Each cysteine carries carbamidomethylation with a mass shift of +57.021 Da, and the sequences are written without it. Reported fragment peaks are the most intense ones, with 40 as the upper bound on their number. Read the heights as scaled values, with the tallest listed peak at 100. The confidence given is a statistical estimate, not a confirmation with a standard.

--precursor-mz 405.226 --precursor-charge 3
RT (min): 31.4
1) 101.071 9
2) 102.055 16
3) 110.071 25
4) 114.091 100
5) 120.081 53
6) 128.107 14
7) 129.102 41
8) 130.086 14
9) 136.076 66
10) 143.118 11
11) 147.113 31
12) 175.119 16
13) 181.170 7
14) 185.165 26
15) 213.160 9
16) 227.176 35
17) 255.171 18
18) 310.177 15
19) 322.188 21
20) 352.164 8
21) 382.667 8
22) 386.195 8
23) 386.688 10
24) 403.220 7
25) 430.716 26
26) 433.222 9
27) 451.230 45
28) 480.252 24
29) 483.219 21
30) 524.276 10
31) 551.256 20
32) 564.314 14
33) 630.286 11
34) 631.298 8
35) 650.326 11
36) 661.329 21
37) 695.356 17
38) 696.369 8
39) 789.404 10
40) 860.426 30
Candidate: (+42.01)-VLVAQHDVYK - high, 99%
Elemental formula: C56H88N14O16; Calculated mass: 1212.6503 Da; Bond coverage: 8 of 9; Taxon: Homo sapiens
Fragment matches:
| m/z | ion |
|---|---|
| 101.071 | Q immonium |
| 110.071 | H immonium |
| 114.091 | a1 |
| 129.102 | y1-H2O |
| 130.086 | y1-NH3 |
| 136.076 | Y immonium |
| 147.113 | y1 |
| 185.165 | int LV-CO |
| 213.160 | int LV |
| 227.176 | a2 |
| 255.171 | b2 |
| 310.177 | y2 |
| 352.164 | int HDV |
| 386.195 | y6-H2O^2 |
| 386.688 | y6-NH3^2 |
| 403.220 | b7^2 |
| 430.716 | y7^2 |
| 480.252 | y8^2 |
| 524.276 | y4 |
| 661.329 | y5 |
| 789.404 | y6 |
| 860.426 | y7 |

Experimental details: This one is from Homo sapiens. Digestion: trypsin. Acquired with HCD fragmentation.